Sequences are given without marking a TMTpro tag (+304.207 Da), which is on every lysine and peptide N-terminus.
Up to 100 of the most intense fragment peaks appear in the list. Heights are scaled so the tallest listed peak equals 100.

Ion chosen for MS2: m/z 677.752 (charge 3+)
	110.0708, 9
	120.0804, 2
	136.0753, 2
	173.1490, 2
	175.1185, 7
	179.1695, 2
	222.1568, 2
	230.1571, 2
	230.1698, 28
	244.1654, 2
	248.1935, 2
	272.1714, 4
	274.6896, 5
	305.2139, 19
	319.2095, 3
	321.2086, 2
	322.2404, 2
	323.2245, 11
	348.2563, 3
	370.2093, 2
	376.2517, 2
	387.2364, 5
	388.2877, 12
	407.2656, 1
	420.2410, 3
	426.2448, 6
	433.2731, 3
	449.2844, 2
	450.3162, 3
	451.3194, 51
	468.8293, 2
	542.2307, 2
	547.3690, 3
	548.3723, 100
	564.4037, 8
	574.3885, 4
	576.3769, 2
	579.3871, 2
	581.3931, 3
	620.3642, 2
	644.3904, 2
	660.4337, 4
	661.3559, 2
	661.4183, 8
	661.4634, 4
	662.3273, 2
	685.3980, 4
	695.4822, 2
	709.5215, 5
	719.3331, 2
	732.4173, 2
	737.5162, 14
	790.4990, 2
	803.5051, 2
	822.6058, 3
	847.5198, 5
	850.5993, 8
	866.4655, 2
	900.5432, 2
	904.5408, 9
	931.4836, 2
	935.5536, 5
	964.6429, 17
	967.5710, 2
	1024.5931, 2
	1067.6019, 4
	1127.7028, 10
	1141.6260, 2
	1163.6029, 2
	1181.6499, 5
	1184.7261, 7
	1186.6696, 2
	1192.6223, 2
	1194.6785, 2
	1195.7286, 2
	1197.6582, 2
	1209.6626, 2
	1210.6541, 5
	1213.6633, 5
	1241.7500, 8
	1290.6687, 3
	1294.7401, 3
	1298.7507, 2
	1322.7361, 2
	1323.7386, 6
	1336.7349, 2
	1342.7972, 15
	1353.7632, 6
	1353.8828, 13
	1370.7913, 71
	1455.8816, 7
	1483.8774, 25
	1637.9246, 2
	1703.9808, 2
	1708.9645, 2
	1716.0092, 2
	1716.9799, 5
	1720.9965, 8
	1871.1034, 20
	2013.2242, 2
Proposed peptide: KINYGGEIPK
How sure: 0.99
Elemental formula: C75[13C]21H158N16[15N]6O24
Matched intensity: 59%
Backbone bonds with an ion: 9 of 9
Protein: SEC14-like 3 (S. cerevisiae) (Sec14l3, Q5SQ27)
Position in protein: 258-267
Taxon: Mus musculus
Neutral mass: 2030.234 Da
Assigned peaks: 136.0753 -> immonium Y, 274.6896 -> y(2)++, 305.2139 -> tag ion, 387.2364 -> y(4)-NH3++, 451.3194 -> y(1), 548.3723 -> y(2), 709.5215 -> a(1), 737.5162 -> b(1), 790.4990 -> y(4), 822.6058 -> a(2), 847.5198 -> y(5), 850.5993 -> b(2), 904.5408 -> y(6), 964.6429 -> b(3), 1067.6019 -> y(7), 1127.7028 -> b(4), 1181.6499 -> y(8), 1184.7261 -> b(5), 1241.7500 -> b(6), 1294.7401 -> y(9), 1342.7972 -> a(7), 1353.7632 -> b(7)-NH3, 1370.7913 -> b(7), 1455.8816 -> a(8), 1483.8774 -> b(8)

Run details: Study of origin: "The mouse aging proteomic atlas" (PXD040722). The biological source of the sample is Mus musculus. Experimental condition: strain: C57BL/6J; genotype: wild type; mixed in run: ages 6, 15, 24 and 30 months. Cleaved with trypsin. Analysis was carried out on Orbitrap Fusion Lumos.